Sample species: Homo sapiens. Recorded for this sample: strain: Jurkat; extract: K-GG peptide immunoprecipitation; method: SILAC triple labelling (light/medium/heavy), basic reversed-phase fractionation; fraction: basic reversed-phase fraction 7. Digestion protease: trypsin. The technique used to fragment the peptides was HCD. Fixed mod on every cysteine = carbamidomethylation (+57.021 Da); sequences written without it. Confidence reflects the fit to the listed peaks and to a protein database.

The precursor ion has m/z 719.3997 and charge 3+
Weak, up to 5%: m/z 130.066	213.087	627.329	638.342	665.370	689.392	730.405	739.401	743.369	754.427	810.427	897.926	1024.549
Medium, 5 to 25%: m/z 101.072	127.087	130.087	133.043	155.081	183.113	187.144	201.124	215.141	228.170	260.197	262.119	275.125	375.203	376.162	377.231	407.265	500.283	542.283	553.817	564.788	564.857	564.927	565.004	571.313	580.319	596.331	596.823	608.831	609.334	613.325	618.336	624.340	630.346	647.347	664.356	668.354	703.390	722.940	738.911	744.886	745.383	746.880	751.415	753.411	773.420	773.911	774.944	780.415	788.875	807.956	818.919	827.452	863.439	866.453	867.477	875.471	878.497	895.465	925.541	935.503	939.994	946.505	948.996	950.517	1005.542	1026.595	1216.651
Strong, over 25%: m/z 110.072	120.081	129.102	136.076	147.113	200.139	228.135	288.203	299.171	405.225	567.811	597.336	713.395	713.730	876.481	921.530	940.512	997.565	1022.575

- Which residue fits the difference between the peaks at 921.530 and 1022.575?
  The step is 101.045; threonine (T) has residue mass 101.048 and matches it.

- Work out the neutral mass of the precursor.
  Subtract 1.00728 from the m/z and multiply the result by 3: 2155.177 Da.

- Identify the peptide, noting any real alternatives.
  GPLHHATILGHTGLACLFLK
Confidence in the match: 0.99
Next best: nothing close

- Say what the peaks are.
  110.072 imm. H; 120.081 imm. F; 127.087 a2; 129.102 y1-H2O; 130.087 y1-NH3; 133.043 imm. C(cam); 147.113 y1; 155.081 b2; 187.144 internal TI-CO; 215.141 internal TI; 260.197 y2; 275.125 internal HH; 377.231 a4; 405.225 b4; 407.265 y3; 542.283 b5; 567.811 b11 2+; 571.313 y10-H2O 2+; 580.319 y10 2+; 608.831 y11 2+; 609.334 b12-H2O 2+; 613.325 b6; 618.336 b12 2+; 630.346 y17 3+; 665.370 y12 2+; 703.390 b14 2+; 713.395 precursor-H2O 3+; 713.730 precursor-NH3 3+; 738.911 b15 2+; 751.415 y6; 807.956 y15 2+; 818.919 b16 2+; 827.452 b8; 866.453 b17-H2O 2+; 867.477 y16-H2O 2+; 875.471 b17 2+; 876.481 y16 2+; 921.530 y8; 939.994 b18-H2O 2+; 948.996 b18 2+; 997.565 b10; 1005.542 b19 2+; 1022.575 y9; 1216.651 y11